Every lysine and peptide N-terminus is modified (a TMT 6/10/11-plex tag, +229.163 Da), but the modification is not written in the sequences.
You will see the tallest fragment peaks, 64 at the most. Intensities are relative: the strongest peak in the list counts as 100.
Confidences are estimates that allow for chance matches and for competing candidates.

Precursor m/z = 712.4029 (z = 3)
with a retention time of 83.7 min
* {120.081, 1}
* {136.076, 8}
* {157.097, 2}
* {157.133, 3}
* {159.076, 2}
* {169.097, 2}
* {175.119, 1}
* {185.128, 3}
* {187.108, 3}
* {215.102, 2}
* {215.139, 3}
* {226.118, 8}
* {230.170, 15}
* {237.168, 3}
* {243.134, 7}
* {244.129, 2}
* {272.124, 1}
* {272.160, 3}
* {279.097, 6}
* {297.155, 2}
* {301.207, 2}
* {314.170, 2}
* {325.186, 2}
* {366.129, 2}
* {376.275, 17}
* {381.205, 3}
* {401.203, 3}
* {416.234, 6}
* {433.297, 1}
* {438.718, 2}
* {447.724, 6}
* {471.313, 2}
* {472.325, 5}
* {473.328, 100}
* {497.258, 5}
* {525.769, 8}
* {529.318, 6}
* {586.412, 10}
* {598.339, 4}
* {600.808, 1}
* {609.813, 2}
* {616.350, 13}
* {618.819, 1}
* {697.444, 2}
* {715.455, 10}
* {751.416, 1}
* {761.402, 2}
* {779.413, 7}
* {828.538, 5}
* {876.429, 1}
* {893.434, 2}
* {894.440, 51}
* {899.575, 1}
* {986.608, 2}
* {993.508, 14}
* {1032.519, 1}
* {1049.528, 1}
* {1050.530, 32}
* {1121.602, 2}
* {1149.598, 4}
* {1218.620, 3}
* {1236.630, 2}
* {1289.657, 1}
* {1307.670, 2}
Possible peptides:
* ADLSYDVGVSALEIPK (secure)
PTMs: only the fixed ones; Calculated mass: 2134.1927 Da; Precursor error: -2.7 ppm; Explained intensity: 89%; Backbone bonds with an ion: 15 of 15; Observed mass: 2134.187 Da; Order not shown by the fragments: none
Peak annotations:
376.275,y1
473.328,y2
237.168,y2²⁺
586.412,y3
715.455,y4
828.538,y5
899.575,y6
986.608,y7
301.207,b1
416.234,b2
529.318,b3
616.350,b4
779.413,b5
894.440,b6
993.508,b7
1050.530,b8
1149.598,b9
1236.630,b10
1307.670,b11
697.444,y4-H2O
598.339,b4-H2O
761.402,b5-H2O
876.429,b6-H2O
1032.519,b8-H2O
1218.620,b10-H2O
1289.657,b11-H2O
751.416,a5
1121.602,a9
157.097,int(VG)
157.133,int(AL-CO)
159.076,int(SA)
169.097,int(VS-H2O)
185.128,int(AL)
187.108,int(VS)
215.102,int(DV)
215.139,int(LE-CO)
226.118,int(GVS-H2O)
243.134,int(LE)
244.129,int(GVS)
272.124,int(DVG)
272.160,int(SAL)
279.097,int(YD)
314.170,int(ALE)
366.129,int(SYD)
401.203,int(SALE)
136.076,imm Y
230.170,intact tag

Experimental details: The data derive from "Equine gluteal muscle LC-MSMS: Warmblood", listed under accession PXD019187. This one is from Equus caballus. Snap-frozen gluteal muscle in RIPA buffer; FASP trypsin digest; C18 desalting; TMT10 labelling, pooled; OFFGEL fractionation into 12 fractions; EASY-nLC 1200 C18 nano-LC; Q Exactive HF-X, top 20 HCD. The sample: strain: Warmblood; material: gluteus medius muscle; mixed groups: myofibrillar myopathy and control horses in one TMT10 set; extract: RIPA buffer protein extract, tryptic peptides. Protease: trypsin.